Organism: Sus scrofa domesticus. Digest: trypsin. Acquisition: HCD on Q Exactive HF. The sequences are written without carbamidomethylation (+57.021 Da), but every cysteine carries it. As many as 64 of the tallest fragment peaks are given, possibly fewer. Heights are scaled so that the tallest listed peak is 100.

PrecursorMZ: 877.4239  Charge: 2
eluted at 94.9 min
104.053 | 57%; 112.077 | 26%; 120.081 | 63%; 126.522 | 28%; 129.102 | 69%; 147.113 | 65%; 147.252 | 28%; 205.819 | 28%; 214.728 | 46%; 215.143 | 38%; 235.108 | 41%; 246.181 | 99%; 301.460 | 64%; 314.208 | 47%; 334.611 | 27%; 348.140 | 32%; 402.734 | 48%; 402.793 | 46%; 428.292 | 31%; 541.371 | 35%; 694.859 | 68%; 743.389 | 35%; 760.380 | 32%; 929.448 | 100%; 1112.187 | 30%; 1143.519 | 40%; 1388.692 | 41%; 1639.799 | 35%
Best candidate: FSMPSFKGEGPEVDVK, fairly confident
Theoretical neutral mass: 1752.8393 Da; Backbone bonds with an ion: 6 of 15; Measured neutral mass: 1752.833 Da; Stretches of unproven order: F1-S2, P4-K7, G8-E9, G10-D14
Annotated peaks: imm. M at 104.053; imm. F at 120.081; y1-H2O at 129.102; y1 at 147.113; b2 at 235.108; y2 at 246.181; b3-H2O at 348.140; y13²⁺ at 694.859; y7 at 743.389; y14²⁺ at 760.380; y9 at 929.448; y13 at 1388.692